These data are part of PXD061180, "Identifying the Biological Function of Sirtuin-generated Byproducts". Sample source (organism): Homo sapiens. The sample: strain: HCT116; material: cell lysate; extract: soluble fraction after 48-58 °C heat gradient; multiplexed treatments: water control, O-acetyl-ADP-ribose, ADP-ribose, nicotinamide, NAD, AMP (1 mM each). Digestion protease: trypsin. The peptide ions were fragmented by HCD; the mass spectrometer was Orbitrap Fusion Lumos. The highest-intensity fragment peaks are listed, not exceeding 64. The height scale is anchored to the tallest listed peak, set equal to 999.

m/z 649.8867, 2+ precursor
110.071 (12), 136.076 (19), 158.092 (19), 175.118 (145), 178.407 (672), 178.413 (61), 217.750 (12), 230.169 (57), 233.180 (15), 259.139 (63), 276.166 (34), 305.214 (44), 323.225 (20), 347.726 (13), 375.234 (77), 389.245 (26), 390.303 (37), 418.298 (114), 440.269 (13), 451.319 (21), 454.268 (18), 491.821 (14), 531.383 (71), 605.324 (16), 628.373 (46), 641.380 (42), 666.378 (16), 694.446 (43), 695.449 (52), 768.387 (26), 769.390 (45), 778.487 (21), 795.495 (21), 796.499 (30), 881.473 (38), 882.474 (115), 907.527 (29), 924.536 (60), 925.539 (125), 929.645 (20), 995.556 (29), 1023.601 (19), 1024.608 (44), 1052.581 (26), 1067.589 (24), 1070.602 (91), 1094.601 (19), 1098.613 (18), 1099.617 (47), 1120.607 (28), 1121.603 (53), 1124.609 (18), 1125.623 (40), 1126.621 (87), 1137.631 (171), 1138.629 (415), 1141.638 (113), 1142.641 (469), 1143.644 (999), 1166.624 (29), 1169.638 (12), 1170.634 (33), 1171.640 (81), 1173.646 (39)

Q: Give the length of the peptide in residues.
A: Number of residues: 8.

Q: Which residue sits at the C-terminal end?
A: Arginine [R].

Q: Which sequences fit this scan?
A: (tmtpro)-LLYTEVTR (secure)

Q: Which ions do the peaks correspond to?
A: 136.076: Y immonium | 158.092: y1-NH3 | 175.118: y1 | 259.139: y2-NH3 | 276.166: y2 | 305.214: cleaved tag | 375.234: y3 | 390.303: a1 | 418.298: b1 | 531.383: b2 | 605.324: y5 | 694.446: b3 | 768.387: y6 | 795.495: b4 | 881.473: y7 | 924.536: b5 | 1023.601: b6

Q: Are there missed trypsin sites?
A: Missed sites: 0.

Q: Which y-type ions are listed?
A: y1, y2, y3, y5, y6 and y7.

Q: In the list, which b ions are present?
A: b1, b2, b3, b4, b5 and b6.